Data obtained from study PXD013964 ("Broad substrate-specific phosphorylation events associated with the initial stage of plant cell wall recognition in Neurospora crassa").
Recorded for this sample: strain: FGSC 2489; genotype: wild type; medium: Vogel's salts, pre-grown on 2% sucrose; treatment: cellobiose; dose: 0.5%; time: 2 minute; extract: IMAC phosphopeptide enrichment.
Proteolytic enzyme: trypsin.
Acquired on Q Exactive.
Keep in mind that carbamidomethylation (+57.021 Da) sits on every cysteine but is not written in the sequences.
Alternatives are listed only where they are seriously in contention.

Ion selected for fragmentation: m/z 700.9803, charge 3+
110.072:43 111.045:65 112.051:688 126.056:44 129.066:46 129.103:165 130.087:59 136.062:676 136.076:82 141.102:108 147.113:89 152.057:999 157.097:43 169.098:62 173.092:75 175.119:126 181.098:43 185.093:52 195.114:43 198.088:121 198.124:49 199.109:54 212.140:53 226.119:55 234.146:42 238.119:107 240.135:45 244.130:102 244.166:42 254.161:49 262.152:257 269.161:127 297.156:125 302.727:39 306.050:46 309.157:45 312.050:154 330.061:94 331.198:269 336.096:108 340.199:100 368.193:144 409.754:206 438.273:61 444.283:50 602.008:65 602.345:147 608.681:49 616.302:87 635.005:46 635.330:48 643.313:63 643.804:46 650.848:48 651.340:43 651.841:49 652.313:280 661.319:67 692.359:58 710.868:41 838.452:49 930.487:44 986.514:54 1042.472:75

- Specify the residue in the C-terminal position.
  That is lysine (K).

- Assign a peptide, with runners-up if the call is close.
  AGS(+79.97)VAPGT(+79.97)PTTADADGKLPSK, probability 95%

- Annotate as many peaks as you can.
  147.113 y1+
234.146 y2+
331.198 y3+
444.283 y4+
930.487 y9+
650.848 y13++
129.066 b2+
129.103 y1-H2O+
130.087 y1-NH3+
157.097 y3-H2O++
692.359 y14-H3PO4++
198.088 b3-H3PO4+
297.156 b4-H3PO4+
368.193 b5-H3PO4+

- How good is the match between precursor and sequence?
  The theoretical value, m/z 700.9799, yields a relative error of +0.6 ppm.

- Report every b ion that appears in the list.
  b2.